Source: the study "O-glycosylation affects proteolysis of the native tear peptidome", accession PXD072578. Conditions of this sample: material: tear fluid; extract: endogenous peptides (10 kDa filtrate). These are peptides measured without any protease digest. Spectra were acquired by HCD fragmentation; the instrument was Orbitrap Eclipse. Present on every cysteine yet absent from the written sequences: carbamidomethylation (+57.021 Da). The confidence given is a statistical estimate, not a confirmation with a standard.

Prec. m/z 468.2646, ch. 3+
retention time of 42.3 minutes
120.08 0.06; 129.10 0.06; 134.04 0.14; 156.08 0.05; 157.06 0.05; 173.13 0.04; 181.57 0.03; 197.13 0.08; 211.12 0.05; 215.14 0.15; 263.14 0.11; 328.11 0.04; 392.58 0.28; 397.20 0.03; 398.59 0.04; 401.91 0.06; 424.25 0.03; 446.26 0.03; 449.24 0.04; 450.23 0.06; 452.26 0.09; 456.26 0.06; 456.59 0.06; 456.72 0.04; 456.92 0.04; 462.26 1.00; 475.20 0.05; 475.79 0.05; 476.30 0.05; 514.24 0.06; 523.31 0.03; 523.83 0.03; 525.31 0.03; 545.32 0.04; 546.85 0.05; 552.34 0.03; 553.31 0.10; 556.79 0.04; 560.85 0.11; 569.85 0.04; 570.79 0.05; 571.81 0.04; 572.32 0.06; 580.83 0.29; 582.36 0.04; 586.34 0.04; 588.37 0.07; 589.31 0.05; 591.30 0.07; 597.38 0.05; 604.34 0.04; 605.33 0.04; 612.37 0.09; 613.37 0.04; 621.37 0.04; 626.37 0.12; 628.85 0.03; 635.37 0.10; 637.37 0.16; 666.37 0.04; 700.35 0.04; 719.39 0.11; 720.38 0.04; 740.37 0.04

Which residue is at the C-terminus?
That is aspartate (D).

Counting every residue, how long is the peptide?
It has 12 residues.

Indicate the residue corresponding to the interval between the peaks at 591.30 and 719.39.
With a residue mass of 128.09, lysine (K) matches the gap of 128.09.

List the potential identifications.
ELARTLKRLGMD, confident

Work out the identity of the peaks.
y1 at 134.04, a2 at 215.14, b4-H2O at 452.26, precursor-H2O+++ at 462.26, b8-H2O++ at 475.79, y9++ at 545.32, b5-H2O at 553.31, b10-H2O++ at 560.85, b10++ at 569.85, y10-NH3++ at 572.32, y10++ at 580.83, y5 at 591.30, b11-H2O++ at 626.37, y11-NH3++ at 628.85, b11++ at 635.37, y11++ at 637.37, y6 at 719.39

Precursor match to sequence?
-3.0 ppm, based on a calculated m/z of 468.2660.